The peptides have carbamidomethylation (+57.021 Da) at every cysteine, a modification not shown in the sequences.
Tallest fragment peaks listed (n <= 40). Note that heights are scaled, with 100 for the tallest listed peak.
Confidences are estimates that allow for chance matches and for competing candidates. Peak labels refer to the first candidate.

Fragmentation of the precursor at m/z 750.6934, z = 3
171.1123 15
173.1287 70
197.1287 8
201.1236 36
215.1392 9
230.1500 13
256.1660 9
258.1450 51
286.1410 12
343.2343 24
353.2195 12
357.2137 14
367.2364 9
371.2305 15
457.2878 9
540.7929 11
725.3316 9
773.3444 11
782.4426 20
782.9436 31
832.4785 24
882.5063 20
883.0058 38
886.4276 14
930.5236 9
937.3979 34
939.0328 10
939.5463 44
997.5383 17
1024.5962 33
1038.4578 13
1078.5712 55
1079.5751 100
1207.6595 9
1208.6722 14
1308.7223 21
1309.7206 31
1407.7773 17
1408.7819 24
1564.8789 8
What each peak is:
725.3316	y7
937.3979	y9 +PD
1038.4578	y10 +T
773.3444	b7
886.4276	b8 +I
Peptide candidates:
  NHGYIMGILNVTPDSFSDGGR | fairly high
Modifications: none | Calculated monoisotopic mass: 2249.0535 Da | Mass error: +2.2 ppm | Explained intensity: 9% | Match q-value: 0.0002 | Source protein: Dihydropteroate synthase (folP, B0MBL7) | Protein's organism: Anaerostipes caccae | Observed mass: 2249.058 Da | Order taken from the database: N1-G7, L9-V11, P13-D14, S15-R21

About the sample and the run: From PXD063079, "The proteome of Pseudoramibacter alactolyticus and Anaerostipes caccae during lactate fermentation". Species in the dataset: Anaerostipes caccae and Pseudoramibacter alactolyticus. The sample: material: cells; time: mid-exponential phase. The proteins were cleaved with trypsin. The measurements used Q Exactive as the mass spectrometer and HCD for fragmentation.